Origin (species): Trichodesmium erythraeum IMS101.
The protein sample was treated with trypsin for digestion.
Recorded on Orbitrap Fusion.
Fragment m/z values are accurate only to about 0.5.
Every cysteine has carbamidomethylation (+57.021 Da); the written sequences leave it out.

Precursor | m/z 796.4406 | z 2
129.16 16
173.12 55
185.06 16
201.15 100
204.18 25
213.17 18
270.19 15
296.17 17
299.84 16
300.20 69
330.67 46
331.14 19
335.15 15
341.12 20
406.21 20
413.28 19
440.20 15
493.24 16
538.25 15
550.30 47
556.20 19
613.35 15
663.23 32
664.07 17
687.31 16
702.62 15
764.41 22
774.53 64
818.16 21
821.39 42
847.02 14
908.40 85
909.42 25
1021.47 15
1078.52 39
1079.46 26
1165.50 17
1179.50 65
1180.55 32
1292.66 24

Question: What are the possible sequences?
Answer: TVVITGISGTLGSAMGK [99%]

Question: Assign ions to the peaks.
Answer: 204.18 y2 +GK, 335.15 y3 +M, 406.21 y4 +A, 493.24 y5 +S, 550.30 y6 +G, 663.23 y7 +L, 764.41 y8 +T, 821.39 y9 +G, 908.40 y10 +S, 1021.47 y11 +I, 1078.52 y12 +G, 1179.50 y13 +T, 1292.66 y14 +I, 201.15 b2 +TV, 300.20 b3 +V, 413.28 b4 +I, 129.16 y1-H2O, 173.12 a2, 664.07 y7 isotope, 909.42 y10 isotope, 1079.46 y12 isotope, 1180.55 y13 isotope

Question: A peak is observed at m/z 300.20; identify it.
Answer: The peak at m/z 300.20 belongs to b3, i.e. the first 3 residues (TVV), charge 1+.